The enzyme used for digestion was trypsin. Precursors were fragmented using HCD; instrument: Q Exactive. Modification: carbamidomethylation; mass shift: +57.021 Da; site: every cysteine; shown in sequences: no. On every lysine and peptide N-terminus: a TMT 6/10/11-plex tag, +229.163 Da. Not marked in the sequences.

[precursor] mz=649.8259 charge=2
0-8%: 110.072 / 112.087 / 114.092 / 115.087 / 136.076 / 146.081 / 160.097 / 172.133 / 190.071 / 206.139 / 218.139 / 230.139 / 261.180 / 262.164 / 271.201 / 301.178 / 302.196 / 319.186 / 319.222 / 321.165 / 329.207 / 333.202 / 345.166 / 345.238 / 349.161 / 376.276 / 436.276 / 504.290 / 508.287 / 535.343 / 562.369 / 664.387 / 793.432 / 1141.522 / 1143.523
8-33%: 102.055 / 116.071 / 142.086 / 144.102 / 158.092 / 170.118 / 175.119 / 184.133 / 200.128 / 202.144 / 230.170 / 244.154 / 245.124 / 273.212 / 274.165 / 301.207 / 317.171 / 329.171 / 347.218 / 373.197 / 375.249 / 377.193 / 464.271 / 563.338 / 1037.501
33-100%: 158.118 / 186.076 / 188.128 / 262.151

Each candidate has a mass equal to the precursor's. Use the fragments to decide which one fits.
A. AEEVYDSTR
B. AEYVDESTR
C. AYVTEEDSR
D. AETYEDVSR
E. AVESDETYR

Answer: C, AYVTEEDSR. Matched b and y ions: 2 for A, 2 for B, 8 for C, 4 for D and 2 for E.

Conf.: 99%
Fragment annotation: 262.151: y2 | 230.170: tag ion | 301.207: b1 | 464.271: b2 | 175.119: y1 | 158.092: y1-NH3 | 563.338: b3 | 273.212: a1 | 1037.501: b7 | 245.124: y2-NH3 | 102.055: imm. E | 436.276: a2 | 664.387: b4 | 793.432: b5 | 535.343: a3 | 112.087: imm. R-NH3 | 136.076: imm. Y